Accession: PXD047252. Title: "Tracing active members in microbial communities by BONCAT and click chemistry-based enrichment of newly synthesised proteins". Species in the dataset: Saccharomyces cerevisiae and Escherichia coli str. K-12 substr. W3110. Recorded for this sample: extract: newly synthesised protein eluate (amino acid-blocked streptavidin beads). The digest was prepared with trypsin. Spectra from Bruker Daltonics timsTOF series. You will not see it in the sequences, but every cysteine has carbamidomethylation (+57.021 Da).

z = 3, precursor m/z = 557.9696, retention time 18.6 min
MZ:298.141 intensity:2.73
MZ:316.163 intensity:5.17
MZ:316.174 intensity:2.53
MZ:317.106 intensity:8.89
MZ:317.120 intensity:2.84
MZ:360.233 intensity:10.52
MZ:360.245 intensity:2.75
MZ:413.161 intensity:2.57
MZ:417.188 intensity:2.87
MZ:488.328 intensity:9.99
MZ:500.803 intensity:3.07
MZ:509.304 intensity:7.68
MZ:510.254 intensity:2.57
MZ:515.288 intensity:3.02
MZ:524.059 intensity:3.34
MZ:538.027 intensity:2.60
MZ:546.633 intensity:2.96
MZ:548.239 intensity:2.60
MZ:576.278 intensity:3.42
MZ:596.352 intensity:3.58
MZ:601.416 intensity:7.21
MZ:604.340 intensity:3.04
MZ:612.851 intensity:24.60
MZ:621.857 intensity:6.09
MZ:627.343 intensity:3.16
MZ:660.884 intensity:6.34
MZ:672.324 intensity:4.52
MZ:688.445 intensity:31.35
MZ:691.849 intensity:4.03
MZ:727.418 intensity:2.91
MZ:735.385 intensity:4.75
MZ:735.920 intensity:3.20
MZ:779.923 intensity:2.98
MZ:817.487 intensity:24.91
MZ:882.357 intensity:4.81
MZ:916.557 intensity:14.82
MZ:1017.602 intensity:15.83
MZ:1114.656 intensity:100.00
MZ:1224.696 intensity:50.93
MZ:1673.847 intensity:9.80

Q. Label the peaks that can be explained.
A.
y(3)+	360.233
y(4)+	488.328
y(5)+	601.416
y(6)+	688.445
y(7)+	817.487
y(8)+	916.557
y(9)+	1017.602
y(9)++	509.304
y(10)+	1114.656
y(11)++	621.857
y(13)++	735.920
b(3)+	317.106
y(11)-H2O+	1224.696
y(11)-H2O++	612.851
b(4)-NH3+	413.161

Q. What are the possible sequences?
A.
1. NSDIQPTVESLKGKR (almost certain, 99%)

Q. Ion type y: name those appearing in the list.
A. y3, y4, y5, y6, y7, y8, y9, y10, y11 and y13.

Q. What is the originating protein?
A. Histidine-binding periplasmic protein (hisJ, P0AEU2, Escherichia coli), residues 121 to 135.